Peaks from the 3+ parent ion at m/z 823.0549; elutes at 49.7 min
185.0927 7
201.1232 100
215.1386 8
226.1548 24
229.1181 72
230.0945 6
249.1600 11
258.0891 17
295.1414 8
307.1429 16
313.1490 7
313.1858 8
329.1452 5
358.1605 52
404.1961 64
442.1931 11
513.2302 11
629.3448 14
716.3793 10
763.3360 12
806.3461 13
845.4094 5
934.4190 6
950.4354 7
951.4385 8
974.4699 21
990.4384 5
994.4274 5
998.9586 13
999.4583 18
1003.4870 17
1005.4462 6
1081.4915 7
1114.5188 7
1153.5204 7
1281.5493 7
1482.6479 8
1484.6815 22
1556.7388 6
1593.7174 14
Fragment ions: none made
Top candidate: no confident match

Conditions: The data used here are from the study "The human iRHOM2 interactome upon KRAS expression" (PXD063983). Sample from Homo sapiens. Conditions of this sample: material: cells (anti-HA immunoprecipitate); genotype: HA-iRhom2 wild type; treatment: GFP control; medium: DMEM high glucose with 10% FBS; extract: anti-HA pull-down, on-bead tryptic digest. Digestion enzyme: trypsin. Measured on Q Exactive (HCD).